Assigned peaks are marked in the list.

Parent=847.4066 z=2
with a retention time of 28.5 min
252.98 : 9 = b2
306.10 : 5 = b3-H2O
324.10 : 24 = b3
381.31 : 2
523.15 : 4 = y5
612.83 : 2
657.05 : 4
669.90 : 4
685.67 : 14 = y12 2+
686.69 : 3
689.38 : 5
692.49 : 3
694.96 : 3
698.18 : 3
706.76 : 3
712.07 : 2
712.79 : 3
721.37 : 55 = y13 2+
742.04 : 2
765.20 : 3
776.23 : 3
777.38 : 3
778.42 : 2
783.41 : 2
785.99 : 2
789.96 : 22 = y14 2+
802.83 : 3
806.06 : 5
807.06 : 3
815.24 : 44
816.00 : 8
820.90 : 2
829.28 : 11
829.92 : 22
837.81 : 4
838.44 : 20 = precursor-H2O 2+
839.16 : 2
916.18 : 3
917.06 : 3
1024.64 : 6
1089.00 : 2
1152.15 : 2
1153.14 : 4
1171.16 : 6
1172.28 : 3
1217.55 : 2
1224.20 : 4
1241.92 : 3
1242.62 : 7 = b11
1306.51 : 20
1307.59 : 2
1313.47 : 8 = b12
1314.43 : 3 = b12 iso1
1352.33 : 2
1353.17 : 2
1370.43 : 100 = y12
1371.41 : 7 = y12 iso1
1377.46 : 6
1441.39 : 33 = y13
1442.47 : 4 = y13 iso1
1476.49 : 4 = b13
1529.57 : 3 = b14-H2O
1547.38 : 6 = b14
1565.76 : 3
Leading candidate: DHAPTM[Oxidation]NQLFAAYAK - 0.99
Modified residues: oxidation on M6; Formula: C75H112N20O23S; Calculated mass: 1692.7930 Da; Explained intensity: 59%; From protein: V-type ATP synthase beta chain (atpB, A0A2T5IRH0); Protein's organism: Trichococcus patagoniensis; Precursor neutral mass: 1692.799 Da; Order not fixed by the main ion series: P4-F10

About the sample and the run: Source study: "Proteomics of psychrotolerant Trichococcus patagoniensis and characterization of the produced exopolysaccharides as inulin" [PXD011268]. The sample originates from Trichococcus patagoniensis. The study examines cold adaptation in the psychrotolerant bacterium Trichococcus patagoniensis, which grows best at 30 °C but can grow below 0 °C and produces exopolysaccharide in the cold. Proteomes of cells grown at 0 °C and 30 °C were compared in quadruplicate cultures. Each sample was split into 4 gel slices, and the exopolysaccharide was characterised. Experimental condition: strain: DSM 18806T; material: cells; treatment: growth at 0 °C; extract: French press lysate, in-gel tryptic digest; fraction: gel slice b. Enzyme used for proteolysis: trypsin. Recorded with CID fragmentation (instrument: LTQ Orbitrap). Fragment m/z values are accurate only to about 0.5.